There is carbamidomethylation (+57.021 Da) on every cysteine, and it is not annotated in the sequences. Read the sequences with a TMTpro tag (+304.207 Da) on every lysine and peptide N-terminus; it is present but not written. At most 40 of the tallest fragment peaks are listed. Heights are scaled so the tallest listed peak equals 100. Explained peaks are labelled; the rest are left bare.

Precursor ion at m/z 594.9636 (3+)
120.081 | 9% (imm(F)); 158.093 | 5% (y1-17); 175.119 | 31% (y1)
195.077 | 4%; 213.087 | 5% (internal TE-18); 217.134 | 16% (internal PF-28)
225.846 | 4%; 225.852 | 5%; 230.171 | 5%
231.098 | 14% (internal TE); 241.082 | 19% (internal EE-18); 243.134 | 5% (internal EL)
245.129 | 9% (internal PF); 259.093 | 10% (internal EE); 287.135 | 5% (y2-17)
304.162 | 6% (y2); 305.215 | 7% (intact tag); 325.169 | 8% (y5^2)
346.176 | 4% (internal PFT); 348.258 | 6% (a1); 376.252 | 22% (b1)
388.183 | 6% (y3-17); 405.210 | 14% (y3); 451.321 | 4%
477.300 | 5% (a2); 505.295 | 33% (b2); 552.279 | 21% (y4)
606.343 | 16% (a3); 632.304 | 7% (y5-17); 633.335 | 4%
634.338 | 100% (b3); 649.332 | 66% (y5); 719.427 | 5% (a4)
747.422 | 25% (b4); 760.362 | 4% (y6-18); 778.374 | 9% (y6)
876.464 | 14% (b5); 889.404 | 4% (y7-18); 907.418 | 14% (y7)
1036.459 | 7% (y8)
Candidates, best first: {"AEELEEEPFTER": "secure"}
Mods: only the fixed ones | Elemental formula: C71[13C]7H120N16[15N]2O29 | Theoretical neutral mass: 1781.8644 Da | Precursor error: +2.6 ppm | Matched intensity: 96% | Bond coverage: 11 of 11 | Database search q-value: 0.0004

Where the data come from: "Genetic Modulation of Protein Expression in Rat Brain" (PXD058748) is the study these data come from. The sample material stems from Rattus norvegicus. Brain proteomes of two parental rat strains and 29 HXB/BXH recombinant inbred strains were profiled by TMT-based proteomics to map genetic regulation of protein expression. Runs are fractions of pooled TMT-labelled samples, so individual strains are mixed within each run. Sample details: material: whole brain. Proteins were proteolysed with trypsin. The instrument in this experiment was Orbitrap Fusion; ions were fragmented by HCD.